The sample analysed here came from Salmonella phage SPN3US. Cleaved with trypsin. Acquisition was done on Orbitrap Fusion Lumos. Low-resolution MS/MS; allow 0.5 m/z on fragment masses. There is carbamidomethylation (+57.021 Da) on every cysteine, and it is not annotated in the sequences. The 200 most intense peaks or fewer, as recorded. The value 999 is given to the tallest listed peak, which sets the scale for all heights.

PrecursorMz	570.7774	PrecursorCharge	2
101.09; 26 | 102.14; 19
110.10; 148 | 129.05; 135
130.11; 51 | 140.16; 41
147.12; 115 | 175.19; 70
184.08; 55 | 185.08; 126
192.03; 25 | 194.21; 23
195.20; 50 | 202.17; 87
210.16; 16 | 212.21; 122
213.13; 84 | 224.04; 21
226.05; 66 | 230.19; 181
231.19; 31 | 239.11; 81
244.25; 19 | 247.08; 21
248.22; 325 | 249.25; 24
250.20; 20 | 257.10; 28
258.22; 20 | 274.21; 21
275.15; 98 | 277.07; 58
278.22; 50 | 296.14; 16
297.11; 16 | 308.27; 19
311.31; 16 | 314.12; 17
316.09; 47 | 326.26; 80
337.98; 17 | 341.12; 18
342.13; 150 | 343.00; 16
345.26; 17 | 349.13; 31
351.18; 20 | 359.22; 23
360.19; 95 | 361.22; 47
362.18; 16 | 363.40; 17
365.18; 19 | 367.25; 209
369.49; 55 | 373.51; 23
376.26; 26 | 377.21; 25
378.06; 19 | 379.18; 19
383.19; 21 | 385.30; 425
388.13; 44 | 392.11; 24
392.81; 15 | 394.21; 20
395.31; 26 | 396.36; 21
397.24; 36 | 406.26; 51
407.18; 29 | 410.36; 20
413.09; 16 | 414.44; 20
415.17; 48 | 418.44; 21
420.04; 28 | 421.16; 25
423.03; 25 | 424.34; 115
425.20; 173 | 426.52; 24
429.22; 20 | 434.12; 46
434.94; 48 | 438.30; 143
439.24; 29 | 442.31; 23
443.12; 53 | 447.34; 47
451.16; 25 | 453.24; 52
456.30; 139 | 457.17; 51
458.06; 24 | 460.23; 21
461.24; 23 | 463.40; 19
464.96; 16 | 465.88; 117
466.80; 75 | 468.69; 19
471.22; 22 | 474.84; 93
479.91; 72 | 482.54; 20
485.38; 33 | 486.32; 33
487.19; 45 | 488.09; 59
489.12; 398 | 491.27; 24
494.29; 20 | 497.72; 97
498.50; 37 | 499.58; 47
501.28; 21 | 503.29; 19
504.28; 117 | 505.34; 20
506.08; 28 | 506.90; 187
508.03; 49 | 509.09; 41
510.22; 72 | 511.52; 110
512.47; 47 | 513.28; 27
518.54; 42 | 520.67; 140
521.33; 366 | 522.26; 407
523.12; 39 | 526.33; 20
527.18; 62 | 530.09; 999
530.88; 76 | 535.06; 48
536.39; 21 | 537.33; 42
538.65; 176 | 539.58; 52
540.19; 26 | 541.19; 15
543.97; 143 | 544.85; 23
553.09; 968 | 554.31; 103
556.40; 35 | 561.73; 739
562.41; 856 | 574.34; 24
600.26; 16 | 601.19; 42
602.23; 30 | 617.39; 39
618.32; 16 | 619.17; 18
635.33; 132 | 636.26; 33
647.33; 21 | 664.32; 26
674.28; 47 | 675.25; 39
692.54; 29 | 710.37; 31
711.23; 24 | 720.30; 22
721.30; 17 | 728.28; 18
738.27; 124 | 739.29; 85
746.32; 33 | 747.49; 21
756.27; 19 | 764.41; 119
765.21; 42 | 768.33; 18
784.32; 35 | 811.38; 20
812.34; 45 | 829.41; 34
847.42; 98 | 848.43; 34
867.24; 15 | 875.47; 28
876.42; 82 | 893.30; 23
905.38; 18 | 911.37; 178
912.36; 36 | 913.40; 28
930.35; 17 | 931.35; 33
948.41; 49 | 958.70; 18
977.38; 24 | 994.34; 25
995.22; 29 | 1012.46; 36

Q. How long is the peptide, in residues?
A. It contains 9 residues.

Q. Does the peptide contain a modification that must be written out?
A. Yes, the following: oxidation on M3.

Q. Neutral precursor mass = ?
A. 1139.540 Da, obtained as 2 × (m/z − 1.00728).

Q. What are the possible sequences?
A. QTM(+15.99)EIHHTK
Estimated confidence: confident

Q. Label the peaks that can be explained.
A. 101.09 -> a1, 110.10 -> imm(H), 129.05 -> y1-H2O, 147.12 -> y1, 202.17 -> a2, 212.21 -> b2-H2O, 230.19 -> b2, 248.22 -> y2, 349.13 -> a3, 359.22 -> b3-H2O, 360.19 -> b3-NH3, 367.25 -> y3-H2O, 385.30 -> y3, 456.30 -> y7(2+), 497.72 -> b8(2+) or y8-H2O(2+), 504.28 -> y4-H2O, 505.34 -> y4-H2O iso1, 506.90 -> y8(2+), 522.26 -> y4, 523.12 -> y4 iso1, 561.73 -> p-H2O(2+), 635.33 -> y5, 636.26 -> y5 iso1, 738.27 -> b6-H2O, 764.41 -> y6, 765.21 -> y6 iso1, 876.42 -> b7-NH3, 911.37 -> y7, 912.36 -> y7 iso1, 1012.46 -> y8

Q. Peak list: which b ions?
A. b2.

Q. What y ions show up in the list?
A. y1, y2, y3, y4, y5, y6, y7 and y8.

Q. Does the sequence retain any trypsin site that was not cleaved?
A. It has none.

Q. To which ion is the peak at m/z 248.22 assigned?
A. m/z 248.22 is labelled y2, which refers to the last 2 residues (TK), charge 1+.